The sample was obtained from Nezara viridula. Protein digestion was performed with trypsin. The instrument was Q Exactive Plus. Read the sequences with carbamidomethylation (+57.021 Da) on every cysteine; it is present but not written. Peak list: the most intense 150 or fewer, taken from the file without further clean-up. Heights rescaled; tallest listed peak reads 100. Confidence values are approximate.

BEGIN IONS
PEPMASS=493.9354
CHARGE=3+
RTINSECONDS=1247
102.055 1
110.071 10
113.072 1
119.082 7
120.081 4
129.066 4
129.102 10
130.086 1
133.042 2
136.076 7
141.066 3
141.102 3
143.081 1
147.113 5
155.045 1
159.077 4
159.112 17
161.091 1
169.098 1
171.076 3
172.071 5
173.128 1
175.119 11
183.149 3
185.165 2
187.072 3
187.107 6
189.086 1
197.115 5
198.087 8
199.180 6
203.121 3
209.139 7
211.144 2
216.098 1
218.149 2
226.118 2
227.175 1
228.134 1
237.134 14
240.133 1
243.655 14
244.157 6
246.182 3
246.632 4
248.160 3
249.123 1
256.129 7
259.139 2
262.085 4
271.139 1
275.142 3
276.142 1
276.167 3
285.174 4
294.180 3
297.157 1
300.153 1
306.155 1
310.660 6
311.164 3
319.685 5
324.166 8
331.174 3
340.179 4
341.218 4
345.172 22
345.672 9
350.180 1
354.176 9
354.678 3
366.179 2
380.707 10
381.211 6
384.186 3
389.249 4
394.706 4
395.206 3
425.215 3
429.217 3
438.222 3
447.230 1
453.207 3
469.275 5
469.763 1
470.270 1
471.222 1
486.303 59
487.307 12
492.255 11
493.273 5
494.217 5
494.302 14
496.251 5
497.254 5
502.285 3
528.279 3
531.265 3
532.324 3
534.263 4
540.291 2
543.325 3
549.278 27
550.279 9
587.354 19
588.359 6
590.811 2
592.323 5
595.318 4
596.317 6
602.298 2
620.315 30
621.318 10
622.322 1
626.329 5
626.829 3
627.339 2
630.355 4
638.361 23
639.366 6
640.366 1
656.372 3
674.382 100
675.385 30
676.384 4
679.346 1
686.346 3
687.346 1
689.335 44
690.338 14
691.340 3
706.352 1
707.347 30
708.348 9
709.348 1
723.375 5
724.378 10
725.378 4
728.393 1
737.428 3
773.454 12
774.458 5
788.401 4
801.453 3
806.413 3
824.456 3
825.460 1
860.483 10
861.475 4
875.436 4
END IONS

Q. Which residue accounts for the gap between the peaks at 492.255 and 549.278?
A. Gap of 57.023 observed, consistent with residue mass 57.021 for glycine (G).

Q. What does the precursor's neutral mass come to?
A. It is 1478.784 Da, since (m/z − 1.00728) × 3 gives that value.

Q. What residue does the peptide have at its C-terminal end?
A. Arginine [R].

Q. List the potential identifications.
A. HVSPAGASVSTPLTR
Confidence: 99%

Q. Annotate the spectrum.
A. 674.382 (y_6), 486.303 (y_4), 689.335 (b_8-H2O), 675.385 (y_6 M+1), 707.347 (b_8), 620.315 (b_7), 549.278 (b_6), 345.172 (b_8-H2O++), 587.354 (y_5), 159.112 (internal VS-CO), 690.338 (b_8-H2O M+1), 237.134 (b_2), 243.655 (y_4++), 773.454 (y_7), 487.307 (y_4 M+1), 492.255 (b_5), 175.119 (y_1), 860.483 (y_8), 621.318 (b_7 M+1), 110.071 (imm(H)), 345.672 (b_8-H2O++ M+1), 550.279 (b_6 M+1), 708.348 (b_8 M+1), 354.176 (b_8++), 324.166 (b_3), 198.087 (internal GAS-H2O), 256.129 (internal SPA), 209.139 (a_2), 187.107 (internal VS), 310.660 (b_7++), 588.359 (y_5 M+1), 244.157 (y_4++ M+1), 469.275 (y_4-NH3), 592.323 (a_7), 774.458 (y_7 M+1), 676.384 (y_6 M+2), 159.077 (internal AS), 875.436 (b_10-H2O), 394.706 (b_9-H2O++), 129.066 (internal AG), 788.401 (b_9-H2O), 389.249 (y_3), 285.174 (y_5-H2O++), 246.632 (b_5++), 656.372 (y_6-H2O), 183.149 (internal PL-CO), 691.340 (b_8-H2O M+2), 276.167 (y_2), 275.142 (b_6++), 806.413 (b_9), 311.164 (b_7++ M+1), 294.180 (y_5++), 438.222 (b_10-H2O++), 395.206 (b_9-H2O++ M+1), 141.066 (internal AS-H2O), 141.102 (internal PA-CO), 384.186 (internal PAGAS), 531.265 (b_6-H2O), 354.678 (b_8++ M+1), 171.076 (internal ST-H2O), 602.298 (b_7-H2O), 259.139 (y_2-NH3), 211.144 (internal PL), 226.118 (internal PAG), 297.157 (internal PAGA), 679.346 (a_8), 622.322 (b_7 M+2), 709.348 (b_8 M+2), 169.098 (internal PA), 161.091 (internal ST-CO), 306.155 (b_3-H2O), 216.098 (internal GAS), 189.086 (internal ST), 447.230 (b_10++)

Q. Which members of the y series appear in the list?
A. y1, y2, y3, y4, y5, y6, y7 and y8.